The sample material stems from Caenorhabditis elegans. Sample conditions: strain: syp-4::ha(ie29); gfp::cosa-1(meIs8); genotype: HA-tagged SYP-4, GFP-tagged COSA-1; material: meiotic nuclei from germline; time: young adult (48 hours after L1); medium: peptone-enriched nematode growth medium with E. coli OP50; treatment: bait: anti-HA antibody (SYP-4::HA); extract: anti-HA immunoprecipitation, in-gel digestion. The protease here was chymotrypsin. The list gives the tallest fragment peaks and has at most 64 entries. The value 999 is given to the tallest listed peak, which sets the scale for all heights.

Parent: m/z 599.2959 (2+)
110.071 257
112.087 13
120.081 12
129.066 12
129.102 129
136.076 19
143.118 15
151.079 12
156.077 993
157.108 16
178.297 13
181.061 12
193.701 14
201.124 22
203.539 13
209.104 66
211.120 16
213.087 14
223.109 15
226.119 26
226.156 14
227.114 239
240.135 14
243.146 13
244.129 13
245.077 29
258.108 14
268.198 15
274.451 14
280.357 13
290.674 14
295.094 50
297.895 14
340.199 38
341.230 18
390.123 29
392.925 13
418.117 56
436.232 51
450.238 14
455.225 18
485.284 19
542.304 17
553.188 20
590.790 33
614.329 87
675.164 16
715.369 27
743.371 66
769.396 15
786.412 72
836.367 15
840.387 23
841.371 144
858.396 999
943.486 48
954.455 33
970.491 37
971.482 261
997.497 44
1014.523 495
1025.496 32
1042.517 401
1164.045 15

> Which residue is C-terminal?
Histidine (H).

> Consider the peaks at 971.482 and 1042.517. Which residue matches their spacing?
The gap comes to 71.035. The residue that fits is alanine (A), residue mass 71.037.

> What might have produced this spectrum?
RAIGSEEDLAH - 99%

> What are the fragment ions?
mz,ion
110.071,immonium H
112.087,immonium R-NH3
156.077,y1
209.104,y2-H2O
211.120,b2-NH3
227.114,y2
243.146,b5++
245.077,int. ED
340.199,y3
341.230,b3
455.225,y4
485.284,b5
590.790,precursor-NH3++
614.329,b6
743.371,b7
840.387,b8-H2O
841.371,b8-NH3
858.396,b8
943.486,a9
954.455,b9-NH3
971.482,b9
1014.523,a10
1025.496,b10-NH3
1042.517,b10

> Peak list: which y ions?
y1, y2, y3 and y4.